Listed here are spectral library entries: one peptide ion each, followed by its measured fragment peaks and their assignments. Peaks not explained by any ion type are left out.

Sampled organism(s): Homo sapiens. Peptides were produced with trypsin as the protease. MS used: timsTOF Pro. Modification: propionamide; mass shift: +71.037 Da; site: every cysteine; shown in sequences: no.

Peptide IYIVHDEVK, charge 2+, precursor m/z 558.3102
249.161[36] a2
253.094[7] HD internal
277.159[16] b2
352.164[7] VHD internal
357.217[6] y3-H2O
363.693[10] y6 2+
465.247[14] IVHD internal
481.208[41] VHDE internal
490.253[41] y4
501.773[7] y8 2+
609.300[10] y5-H2O
626.371[4] b5
627.312[61] y5
708.372[6] y6-H2O
726.377[100] y6
741.390[9] b6
821.446[7] y7-H2O
839.463[77] y7
842.445[5] a7
870.434[10] b7
1002.523[33] y8
Match confidence: 0.99

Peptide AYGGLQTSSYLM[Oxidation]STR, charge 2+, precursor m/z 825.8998
278.114[9] YGG internal
299.173[8] GLQ internal
349.154[27] b4
363.198[20] y3
434.240[51] a5
462.240[25] b5
510.236[17] y4
559.323[13] y5-CH4SO
586.276[9] y10-H2O 2+
586.780[10] y10-H2O 2+ M+1
590.292[32] b6
623.323[32] y5
671.328[7] y12-H2O 2+
673.324[17] b7-H2O
691.336[27] b7
699.838[14] y13-H2O 2+
700.338[17] y13-NH3 2+
708.844[25] y13 2+
760.351[7] b8-H2O
778.375[6] b8
786.377[34] y6
816.898[18] precursor-H2O 2+
817.391[22] precursor-NH3 2+
873.410[47] y7
896.447[15] y8-CH4SO
960.443[85] y8
1061.490[100] y9
1125.549[20] y10-CH4SO
1172.522[12] y10-NH3
1189.553[61] y10
1416.680[8] y13
Match confidence: 0.99